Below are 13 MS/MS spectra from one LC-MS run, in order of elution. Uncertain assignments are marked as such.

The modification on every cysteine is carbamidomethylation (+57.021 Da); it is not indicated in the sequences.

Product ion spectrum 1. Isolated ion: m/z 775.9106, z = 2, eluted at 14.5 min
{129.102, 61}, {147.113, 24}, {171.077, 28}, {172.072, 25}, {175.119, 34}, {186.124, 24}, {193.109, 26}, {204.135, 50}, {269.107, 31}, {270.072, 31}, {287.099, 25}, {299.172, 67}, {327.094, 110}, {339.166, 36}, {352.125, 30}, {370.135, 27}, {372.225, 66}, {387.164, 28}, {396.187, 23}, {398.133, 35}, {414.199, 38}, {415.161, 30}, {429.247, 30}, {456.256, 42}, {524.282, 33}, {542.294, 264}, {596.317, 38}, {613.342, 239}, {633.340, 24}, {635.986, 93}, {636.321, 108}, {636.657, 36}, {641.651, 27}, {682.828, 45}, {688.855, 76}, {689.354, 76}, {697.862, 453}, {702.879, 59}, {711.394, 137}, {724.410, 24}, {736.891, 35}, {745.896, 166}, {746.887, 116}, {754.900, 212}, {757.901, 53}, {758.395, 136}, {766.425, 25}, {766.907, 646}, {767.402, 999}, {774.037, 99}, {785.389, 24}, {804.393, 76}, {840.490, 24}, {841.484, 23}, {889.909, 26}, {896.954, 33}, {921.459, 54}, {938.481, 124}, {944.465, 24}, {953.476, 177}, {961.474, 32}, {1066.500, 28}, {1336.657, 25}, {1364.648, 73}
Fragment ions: {"175.119": "y1", "613.342": "y6", "785.389": "y8", "711.394": "y14++", "456.256": "b4", "766.425": "b7", "938.481": "b9", "688.855": "b14++", "596.317": "y6-NH3", "702.879": "y14-NH3++", "921.459": "b9-NH3", "766.907": "precursor-H2O++", "767.402": "precursor-NH3++", "689.354": "b14++ isotope"}
Putative peptide: EGIRGPRGDQGPVGR (90%)
Share of listed intensity explained: 44%
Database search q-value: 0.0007

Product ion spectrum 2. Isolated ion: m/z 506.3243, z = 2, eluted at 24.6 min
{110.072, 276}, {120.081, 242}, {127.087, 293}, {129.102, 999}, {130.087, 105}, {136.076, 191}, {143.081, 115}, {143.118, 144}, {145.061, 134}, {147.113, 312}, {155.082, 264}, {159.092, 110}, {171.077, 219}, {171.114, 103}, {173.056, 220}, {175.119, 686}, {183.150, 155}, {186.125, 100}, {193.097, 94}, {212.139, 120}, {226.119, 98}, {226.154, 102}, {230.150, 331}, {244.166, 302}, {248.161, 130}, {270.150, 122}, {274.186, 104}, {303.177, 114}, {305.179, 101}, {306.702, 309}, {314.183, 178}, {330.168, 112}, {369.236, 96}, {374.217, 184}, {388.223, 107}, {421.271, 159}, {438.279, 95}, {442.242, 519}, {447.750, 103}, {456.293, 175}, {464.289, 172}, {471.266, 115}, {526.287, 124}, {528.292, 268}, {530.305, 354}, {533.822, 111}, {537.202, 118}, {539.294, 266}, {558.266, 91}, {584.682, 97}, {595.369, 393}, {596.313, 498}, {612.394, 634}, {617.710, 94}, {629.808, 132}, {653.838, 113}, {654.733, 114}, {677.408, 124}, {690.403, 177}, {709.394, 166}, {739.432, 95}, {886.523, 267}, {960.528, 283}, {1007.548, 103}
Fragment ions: none
Putative peptide: no reliable match

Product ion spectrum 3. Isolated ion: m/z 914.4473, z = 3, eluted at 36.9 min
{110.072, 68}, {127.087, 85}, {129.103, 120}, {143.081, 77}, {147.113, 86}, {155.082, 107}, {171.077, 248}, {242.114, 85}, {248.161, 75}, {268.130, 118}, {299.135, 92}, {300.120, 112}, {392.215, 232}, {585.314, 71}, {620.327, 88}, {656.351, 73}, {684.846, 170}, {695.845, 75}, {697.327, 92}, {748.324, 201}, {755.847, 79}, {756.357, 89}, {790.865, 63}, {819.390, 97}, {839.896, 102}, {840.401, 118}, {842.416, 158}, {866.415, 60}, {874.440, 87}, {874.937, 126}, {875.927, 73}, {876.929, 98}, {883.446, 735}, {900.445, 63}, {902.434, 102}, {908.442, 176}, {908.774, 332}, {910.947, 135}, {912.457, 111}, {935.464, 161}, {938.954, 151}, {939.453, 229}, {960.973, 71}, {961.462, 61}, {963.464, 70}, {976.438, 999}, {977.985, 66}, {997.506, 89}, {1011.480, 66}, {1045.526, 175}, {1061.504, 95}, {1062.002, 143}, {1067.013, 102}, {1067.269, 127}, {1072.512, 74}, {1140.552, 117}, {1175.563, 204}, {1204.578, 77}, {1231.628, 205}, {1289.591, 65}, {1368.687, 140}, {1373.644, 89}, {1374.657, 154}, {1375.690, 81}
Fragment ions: {"147.113": "y1", "248.161": "y2", "392.215": "y4", "620.327": "y6", "1045.526": "y10", "1231.628": "y12", "1368.687": "y13", "684.846": "y13++", "883.446": "y17++", "997.506": "y19++", "748.324": "b6", "976.438": "b8", "1373.644": "b12", "755.847": "b13++", "1061.504": "b19++", "1175.563": "b21++", "129.103": "y1-H2O", "874.440": "y17-H2O++", "874.937": "y17-NH3++", "839.896": "b15-H2O++", "1289.591": "b24-NH3++", "908.442": "precursor-H2O+++", "908.774": "precursor-NH3+++", "299.135": "internal PNS", "110.072": "imm(H)", "840.401": "b15-H2O++ isotope", "1062.002": "b19++ isotope"}
Putative peptide: FRAEEDIDPNSVHSVPRGDLDGSTK (90%)
Share of listed intensity explained: 57%
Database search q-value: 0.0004

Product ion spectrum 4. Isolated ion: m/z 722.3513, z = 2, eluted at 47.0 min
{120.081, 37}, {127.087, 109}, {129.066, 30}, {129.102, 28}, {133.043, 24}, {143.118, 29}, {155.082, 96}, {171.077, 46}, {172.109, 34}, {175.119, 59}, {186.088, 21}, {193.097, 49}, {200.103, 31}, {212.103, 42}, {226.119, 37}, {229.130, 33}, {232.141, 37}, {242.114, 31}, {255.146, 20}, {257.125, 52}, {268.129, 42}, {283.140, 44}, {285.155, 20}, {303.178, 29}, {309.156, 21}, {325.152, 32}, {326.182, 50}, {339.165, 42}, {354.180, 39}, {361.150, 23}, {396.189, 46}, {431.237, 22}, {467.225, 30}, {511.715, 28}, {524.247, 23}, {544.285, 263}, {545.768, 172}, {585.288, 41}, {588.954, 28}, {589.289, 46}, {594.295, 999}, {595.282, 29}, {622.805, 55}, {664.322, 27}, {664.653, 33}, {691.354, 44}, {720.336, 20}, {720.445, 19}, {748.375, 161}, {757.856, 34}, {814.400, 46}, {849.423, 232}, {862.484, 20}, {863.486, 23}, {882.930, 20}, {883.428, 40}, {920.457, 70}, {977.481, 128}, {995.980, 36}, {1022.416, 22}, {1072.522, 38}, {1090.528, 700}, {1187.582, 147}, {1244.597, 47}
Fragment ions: none
Putative peptide: not identified

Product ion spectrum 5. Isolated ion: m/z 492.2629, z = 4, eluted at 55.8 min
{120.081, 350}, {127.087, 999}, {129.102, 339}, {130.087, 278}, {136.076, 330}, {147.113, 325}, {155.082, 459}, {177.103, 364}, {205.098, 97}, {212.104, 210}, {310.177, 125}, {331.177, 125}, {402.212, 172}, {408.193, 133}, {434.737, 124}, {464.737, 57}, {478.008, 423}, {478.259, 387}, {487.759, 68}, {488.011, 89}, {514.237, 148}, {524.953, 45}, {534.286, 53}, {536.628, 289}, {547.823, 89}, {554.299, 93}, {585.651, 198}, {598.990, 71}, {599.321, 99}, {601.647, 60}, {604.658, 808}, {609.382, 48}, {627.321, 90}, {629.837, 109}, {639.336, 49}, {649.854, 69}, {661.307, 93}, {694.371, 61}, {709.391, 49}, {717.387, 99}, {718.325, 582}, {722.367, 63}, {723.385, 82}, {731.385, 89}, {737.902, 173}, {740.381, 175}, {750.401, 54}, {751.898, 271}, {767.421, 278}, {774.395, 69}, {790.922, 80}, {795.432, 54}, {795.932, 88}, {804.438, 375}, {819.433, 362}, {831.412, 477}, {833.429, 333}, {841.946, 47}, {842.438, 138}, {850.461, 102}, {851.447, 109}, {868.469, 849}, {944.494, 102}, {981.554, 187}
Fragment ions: {"147.113": "y1", "310.177": "y2", "554.299": "y4", "767.421": "y6", "868.469": "y7", "434.737": "y7++", "981.554": "y8", "547.823": "y9++", "804.438": "y14++", "536.628": "y14+++", "585.651": "y15+++", "604.658": "y16+++", "478.008": "y17++++", "155.082": "b2", "212.104": "b3", "129.102": "y1-H2O", "130.087": "y1-NH3", "750.401": "y6-NH3", "850.461": "y7-H2O", "851.447": "y7-NH3", "795.432": "y14-H2O++", "795.932": "y14-NH3++", "127.087": "a2", "487.759": "precursor-H2O++++", "488.011": "precursor-NH3++++", "177.103": "internal GF-CO", "205.098": "internal GF", "408.193": "internal PFY", "120.081": "imm(F)", "136.076": "imm(Y)", "478.259": "y17++++ isotope"}
Putative peptide: GPGFANRGDILTGRPFYK (99%)
Share of listed intensity explained: 66%
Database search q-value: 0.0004

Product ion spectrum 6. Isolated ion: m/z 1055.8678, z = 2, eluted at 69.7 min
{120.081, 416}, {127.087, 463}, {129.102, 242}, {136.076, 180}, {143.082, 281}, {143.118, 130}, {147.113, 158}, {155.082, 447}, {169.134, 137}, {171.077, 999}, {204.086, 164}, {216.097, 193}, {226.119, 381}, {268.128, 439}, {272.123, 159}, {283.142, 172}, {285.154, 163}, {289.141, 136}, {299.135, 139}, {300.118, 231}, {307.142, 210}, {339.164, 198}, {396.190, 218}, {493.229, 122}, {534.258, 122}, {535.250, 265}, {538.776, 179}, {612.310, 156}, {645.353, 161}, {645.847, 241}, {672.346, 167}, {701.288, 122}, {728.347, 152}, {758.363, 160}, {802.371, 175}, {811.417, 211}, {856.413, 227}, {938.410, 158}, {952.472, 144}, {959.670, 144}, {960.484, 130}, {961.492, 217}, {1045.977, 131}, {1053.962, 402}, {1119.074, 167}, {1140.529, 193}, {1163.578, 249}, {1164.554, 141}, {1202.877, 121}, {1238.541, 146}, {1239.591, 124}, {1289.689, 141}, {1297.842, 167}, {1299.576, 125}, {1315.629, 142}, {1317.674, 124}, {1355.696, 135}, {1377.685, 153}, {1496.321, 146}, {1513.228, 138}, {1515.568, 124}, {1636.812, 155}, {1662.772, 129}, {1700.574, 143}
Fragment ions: none
Putative peptide: no reliable match

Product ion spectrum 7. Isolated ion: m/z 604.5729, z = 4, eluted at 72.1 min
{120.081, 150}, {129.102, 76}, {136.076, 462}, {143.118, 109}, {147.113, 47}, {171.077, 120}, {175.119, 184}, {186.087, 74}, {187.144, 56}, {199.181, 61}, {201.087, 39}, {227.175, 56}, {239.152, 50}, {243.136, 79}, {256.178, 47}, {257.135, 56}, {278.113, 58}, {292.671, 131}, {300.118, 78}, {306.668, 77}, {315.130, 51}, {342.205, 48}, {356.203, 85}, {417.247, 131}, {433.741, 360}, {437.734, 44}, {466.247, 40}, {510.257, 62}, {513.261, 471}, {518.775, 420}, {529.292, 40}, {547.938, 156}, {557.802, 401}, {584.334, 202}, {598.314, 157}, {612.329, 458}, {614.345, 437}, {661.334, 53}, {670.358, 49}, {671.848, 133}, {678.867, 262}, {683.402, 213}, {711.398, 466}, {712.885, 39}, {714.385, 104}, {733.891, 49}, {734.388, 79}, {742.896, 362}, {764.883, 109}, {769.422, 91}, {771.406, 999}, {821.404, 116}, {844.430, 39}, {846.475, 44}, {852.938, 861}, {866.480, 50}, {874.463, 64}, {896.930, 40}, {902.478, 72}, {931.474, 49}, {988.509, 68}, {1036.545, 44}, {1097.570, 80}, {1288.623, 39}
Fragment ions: {"175.119": "y1", "417.247": "y3", "529.292": "y8++", "557.802": "y9++", "614.345": "y10++", "678.867": "y11++", "714.385": "y12++", "742.896": "y13++", "771.406": "y14++", "852.938": "y15++", "902.478": "y16++", "256.178": "b2", "513.261": "b4", "257.135": "b4++", "612.329": "b5", "306.668": "b5++", "711.398": "b6", "356.203": "b6++", "874.463": "b7", "437.734": "b7++", "931.474": "b8", "466.247": "b8++", "988.509": "b9", "670.358": "y5-H2O", "1097.570": "y9-NH3", "733.891": "y13-H2O++", "734.388": "y13-NH3++", "844.430": "y15-NH3++", "239.152": "b2-NH3", "120.081": "b2-NH3++", "584.334": "a5", "683.402": "a6", "186.087": "internal GQ", "201.087": "internal AE", "243.136": "internal EI", "278.113": "internal YGG", "315.130": "internal GGAE", "136.076": "imm(Y)"}
Putative peptide: VRPCVVYGGAEIGQQIRDLER (99%)
Share of listed intensity explained: 73%
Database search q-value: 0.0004

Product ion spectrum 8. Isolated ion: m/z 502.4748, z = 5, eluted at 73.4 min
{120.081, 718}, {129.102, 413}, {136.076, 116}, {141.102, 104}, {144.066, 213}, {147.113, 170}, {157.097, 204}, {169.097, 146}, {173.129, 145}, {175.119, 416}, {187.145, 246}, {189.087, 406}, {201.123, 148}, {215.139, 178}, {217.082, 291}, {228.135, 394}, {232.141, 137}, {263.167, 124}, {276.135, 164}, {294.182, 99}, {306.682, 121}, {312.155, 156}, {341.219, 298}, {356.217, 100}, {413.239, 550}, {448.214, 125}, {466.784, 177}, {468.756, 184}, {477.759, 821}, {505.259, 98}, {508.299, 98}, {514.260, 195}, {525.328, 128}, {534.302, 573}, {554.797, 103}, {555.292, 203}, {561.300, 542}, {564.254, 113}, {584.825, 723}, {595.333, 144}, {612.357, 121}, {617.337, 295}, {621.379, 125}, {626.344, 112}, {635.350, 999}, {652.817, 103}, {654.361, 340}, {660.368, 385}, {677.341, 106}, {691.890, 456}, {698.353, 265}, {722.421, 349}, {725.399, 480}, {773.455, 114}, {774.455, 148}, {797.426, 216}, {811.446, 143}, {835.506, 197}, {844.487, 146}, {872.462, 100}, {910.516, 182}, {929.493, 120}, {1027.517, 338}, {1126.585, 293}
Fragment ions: {"175.119": "y1", "525.328": "y4", "263.167": "y4++", "612.357": "y5", "306.682": "y5++", "356.217": "y6++", "413.239": "y7++", "477.759": "y8++", "534.302": "y9++", "584.825": "y10++", "635.350": "y11++", "691.890": "y12++", "217.082": "b2", "1027.517": "b10", "514.260": "b10++", "1126.585": "b11", "508.299": "y4-NH3", "595.333": "y5-NH3", "468.756": "y8-H2O++", "626.344": "y11-H2O++", "312.155": "b3-H2O", "505.259": "b10-H2O++", "554.797": "b11-H2O++", "189.087": "a2", "129.102": "internal GV-CO", "141.102": "internal PA-CO", "157.097": "internal GV", "169.097": "internal PA", "187.145": "internal TL-CO", "215.139": "internal TL"}
Putative peptide: DTLTSRPAQGVITTLENVSPPRR (99%)
Share of listed intensity explained: 54%
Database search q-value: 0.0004

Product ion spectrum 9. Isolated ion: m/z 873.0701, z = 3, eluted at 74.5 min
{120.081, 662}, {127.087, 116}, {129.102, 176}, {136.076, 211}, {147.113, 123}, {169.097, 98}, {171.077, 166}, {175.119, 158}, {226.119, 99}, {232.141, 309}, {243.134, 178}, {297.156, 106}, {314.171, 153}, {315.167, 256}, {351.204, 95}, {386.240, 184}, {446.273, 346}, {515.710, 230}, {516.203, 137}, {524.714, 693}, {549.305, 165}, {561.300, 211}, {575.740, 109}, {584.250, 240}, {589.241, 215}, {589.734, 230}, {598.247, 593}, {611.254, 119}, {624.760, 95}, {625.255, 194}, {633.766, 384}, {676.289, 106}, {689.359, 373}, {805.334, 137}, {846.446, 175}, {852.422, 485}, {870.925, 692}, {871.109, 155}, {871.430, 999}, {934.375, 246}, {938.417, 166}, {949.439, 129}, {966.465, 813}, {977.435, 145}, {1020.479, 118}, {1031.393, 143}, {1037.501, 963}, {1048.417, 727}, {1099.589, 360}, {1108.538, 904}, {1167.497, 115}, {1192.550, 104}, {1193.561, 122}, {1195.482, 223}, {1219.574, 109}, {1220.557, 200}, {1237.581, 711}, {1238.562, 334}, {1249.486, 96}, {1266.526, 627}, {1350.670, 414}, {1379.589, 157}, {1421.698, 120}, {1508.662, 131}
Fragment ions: {"175.119": "y1", "232.141": "y2", "446.273": "y4", "561.300": "y5", "689.359": "y6", "852.422": "y7", "966.465": "y8", "1037.501": "y9", "1108.538": "y10", "1237.581": "y11", "1350.670": "y12", "1421.698": "y13", "676.289": "b5", "805.334": "b6", "934.375": "b7", "1048.417": "b8", "524.714": "b8++", "1195.482": "b9", "598.247": "b9++", "1266.526": "b10", "633.766": "b10++", "1508.662": "b12", "949.439": "y8-NH3", "1020.479": "y9-NH3", "1219.574": "y11-H2O", "1220.557": "y11-NH3", "1031.393": "b8-NH3", "515.710": "b8-H2O++", "516.203": "b8-NH3++", "589.241": "b9-H2O++", "589.734": "b9-NH3++", "624.760": "b10-H2O++", "625.255": "b10-NH3++", "1167.497": "a9", "243.134": "internal LE", "314.171": "internal ALE", "120.081": "imm(F)", "136.076": "imm(Y)"}
Putative peptide: QMREMEENFALEAANYQDTIGR isolated at M+1 (90%)
Share of listed intensity explained: 70%

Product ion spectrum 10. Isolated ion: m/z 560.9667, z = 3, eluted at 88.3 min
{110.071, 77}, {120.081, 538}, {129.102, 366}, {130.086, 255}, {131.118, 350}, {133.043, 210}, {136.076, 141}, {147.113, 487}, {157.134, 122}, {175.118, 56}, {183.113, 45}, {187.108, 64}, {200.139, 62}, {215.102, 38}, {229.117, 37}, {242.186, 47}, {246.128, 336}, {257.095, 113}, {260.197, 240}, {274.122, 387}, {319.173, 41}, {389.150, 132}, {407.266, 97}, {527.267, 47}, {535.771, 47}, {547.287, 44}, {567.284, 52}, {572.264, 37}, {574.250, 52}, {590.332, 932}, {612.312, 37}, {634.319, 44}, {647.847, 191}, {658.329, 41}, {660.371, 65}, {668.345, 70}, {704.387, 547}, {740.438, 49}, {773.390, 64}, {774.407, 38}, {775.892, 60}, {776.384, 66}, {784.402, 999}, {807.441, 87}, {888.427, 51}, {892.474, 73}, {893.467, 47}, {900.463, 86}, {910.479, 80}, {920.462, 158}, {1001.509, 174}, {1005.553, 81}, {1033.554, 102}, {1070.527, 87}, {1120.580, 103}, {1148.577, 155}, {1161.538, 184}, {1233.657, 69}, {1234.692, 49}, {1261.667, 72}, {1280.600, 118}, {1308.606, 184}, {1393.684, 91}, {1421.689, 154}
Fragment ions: {"147.113": "y1", "260.197": "y2", "407.266": "y3", "668.345": "y5", "910.479": "y7", "590.332": "y9++", "647.847": "y10++", "704.387": "y11++", "784.402": "y12++", "274.122": "b2", "1421.689": "b11", "129.102": "y1-H2O", "130.086": "y1-NH3", "242.186": "y2-H2O", "775.892": "y12-NH3++", "246.128": "a2", "229.117": "internal LD", "389.150": "internal CLD", "120.081": "imm(F)", "133.043": "imm(C(cam))"}
Putative peptide: ICLDIRLETCFLK (99%)
Share of listed intensity explained: 62%
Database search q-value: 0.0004

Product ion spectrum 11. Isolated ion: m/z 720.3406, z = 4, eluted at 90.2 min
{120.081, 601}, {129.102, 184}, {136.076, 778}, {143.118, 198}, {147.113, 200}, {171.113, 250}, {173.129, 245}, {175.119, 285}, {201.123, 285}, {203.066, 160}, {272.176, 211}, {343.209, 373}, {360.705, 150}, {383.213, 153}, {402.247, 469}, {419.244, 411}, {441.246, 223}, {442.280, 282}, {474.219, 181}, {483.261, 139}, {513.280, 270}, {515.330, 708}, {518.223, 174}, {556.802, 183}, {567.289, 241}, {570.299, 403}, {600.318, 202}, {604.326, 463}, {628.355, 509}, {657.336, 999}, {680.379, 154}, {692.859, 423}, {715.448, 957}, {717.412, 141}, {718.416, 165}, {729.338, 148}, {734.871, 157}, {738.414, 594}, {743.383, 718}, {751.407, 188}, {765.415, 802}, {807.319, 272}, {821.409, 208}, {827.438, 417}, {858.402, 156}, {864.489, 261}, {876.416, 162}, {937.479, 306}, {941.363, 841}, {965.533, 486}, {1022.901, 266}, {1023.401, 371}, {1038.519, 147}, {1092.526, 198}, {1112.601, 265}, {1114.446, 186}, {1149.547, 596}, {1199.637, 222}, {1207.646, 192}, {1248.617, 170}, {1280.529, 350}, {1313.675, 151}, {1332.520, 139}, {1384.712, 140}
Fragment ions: {"175.119": "y1", "272.176": "y2", "343.209": "y3", "442.280": "y4", "628.355": "y5", "765.415": "y6", "383.213": "y6++", "864.489": "y7", "965.533": "y8", "1112.601": "y9", "556.802": "y9++", "1199.637": "y10", "600.318": "y10++", "1313.675": "y11", "657.336": "y11++", "1384.712": "y12", "692.859": "y12++", "743.383": "y13++", "474.219": "b5", "729.338": "b8", "876.416": "b9", "1280.529": "b13", "734.871": "y13-NH3++", "858.402": "b9-H2O", "143.118": "internal GL-CO", "171.113": "internal GL", "173.129": "internal TV-CO", "201.123": "internal TV", "203.066": "internal DS", "518.223": "internal PTGFD", "120.081": "imm(F)"}
Putative peptide: TGLDSPTGFDSSDITANSFTVHWVAPR (90%)
Share of listed intensity explained: 47%
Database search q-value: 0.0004

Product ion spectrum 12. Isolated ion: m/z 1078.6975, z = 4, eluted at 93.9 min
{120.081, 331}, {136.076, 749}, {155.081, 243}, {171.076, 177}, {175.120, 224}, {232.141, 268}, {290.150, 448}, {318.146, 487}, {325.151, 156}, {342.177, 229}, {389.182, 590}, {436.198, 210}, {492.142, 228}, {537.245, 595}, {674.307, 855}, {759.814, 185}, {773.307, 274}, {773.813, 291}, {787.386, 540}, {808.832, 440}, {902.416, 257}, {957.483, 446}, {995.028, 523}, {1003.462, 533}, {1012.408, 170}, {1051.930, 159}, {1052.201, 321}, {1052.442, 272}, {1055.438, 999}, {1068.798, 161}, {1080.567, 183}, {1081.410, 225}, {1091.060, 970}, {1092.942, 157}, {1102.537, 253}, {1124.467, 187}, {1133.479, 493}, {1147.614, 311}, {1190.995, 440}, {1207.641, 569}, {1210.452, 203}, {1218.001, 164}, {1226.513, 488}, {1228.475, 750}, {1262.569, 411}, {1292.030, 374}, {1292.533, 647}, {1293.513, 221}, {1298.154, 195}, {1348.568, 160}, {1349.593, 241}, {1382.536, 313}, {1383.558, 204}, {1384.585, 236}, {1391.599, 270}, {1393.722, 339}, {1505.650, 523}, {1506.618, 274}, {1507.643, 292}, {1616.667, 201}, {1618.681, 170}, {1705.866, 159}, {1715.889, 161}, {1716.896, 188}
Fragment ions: {"175.120": "y1", "436.198": "y3", "537.245": "y4", "787.386": "y6", "902.416": "y7", "1003.462": "y8", "1102.537": "y9", "1262.569": "y10", "1391.599": "y11", "1505.650": "y12", "1055.438": "y17++", "1133.479": "y19++", "1190.995": "y20++", "1226.513": "y21++", "1292.030": "y22++", "1348.568": "y23++", "1081.410": "b10", "1228.475": "b11", "1616.667": "b15", "1124.467": "y19-H2O++", "1218.001": "y21-NH3++", "155.081": "internal PG", "318.146": "internal PGY", "389.182": "internal PGYA", "492.142": "internal SCED", "120.081": "imm(F)", "136.076": "imm(Y)", "1292.533": "y22++ isotope"}
Putative peptide: VVGDTAMCSCFPGYAIMADGVSCEDINECVTDLHTCTR (99%)
Share of listed intensity explained: 52%
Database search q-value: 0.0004

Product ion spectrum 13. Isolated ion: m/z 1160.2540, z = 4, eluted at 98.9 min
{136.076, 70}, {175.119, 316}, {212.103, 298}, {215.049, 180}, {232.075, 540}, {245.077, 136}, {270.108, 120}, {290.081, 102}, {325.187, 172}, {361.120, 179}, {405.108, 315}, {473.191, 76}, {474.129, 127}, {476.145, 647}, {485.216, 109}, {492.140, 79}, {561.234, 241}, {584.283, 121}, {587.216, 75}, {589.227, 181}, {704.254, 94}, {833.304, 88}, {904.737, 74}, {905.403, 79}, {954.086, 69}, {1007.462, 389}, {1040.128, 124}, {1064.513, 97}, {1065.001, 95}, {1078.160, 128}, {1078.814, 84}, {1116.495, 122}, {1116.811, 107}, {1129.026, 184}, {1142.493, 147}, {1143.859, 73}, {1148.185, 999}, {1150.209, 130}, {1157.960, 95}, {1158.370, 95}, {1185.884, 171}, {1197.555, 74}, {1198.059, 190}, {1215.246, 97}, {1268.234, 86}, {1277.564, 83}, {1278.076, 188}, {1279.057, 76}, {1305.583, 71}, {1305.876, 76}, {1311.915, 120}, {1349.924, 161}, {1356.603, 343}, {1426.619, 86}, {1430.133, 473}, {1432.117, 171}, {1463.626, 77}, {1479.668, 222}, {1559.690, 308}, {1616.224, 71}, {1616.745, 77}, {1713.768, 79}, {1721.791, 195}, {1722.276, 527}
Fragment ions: none
Putative peptide: not identified

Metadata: Taxon: Mus musculus. Sample details: material: extracellular matrix deposited by neonatal dermal fibroblasts; genotype: Spag17 heterozygous; extract: decellularized matrix, urea solubilized, deglycosylated, Lys-C/trypsin digest. Enzymatic digestion was performed using trypsin. The peptides were measured on LTQ Orbitrap Velos.